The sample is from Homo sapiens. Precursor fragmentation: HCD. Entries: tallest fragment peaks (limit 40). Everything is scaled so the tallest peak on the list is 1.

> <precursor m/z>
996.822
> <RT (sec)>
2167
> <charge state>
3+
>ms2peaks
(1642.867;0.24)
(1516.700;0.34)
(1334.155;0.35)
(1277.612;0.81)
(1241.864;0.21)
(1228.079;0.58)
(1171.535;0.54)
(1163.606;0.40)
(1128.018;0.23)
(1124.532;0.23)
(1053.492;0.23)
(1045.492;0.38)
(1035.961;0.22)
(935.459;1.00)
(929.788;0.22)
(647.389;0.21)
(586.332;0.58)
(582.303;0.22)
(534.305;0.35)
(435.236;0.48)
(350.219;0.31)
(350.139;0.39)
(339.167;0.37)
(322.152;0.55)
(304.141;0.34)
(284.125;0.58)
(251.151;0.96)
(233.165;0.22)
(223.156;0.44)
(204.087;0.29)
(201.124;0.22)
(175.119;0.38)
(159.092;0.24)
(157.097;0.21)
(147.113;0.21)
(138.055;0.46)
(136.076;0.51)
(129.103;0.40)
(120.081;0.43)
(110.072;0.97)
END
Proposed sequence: SPHLVLSALTSDNHGATYAFSGTHYWR
Posterior probability: 0.90
Chemical formula: C135H194N38O40 | Calculated monoisotopic mass: 2987.4315 Da | Protein: Hemopexin (HPX, P02790) | Location: 258-284 | Observed mass: 2987.444 Da | Stretches of unproven order: S1-P2, A8-L9, T10-H14, G15-Y18, F20-W26
Identified fragments:
* 935.459 = y_25^3
* 110.072 = immonium H
* 251.151 = internal-HL
* 1277.612 = y_23^2
* 1228.079 = y_22^2
* 322.152 = b_3
* 1171.535 = y_21^2
* 136.076 = immonium Y
* 435.236 = b_4
* 223.156 = internal-HL-CO
* 120.081 = immonium F
* 175.119 = y_1
* 1334.155 = y_24^2
* 534.305 = b_5
* 1516.700 = y_13
* 304.141 = b_3-H2O
* 350.219 = internal-HLV
* 159.092 = immonium W
* 1124.532 = y_9
* 1053.492 = y_8
* 1128.018 = y_20^2
* 1035.961 = y_18^2
* 201.124 = internal-LS
* 157.097 = a_2
* 647.389 = b_6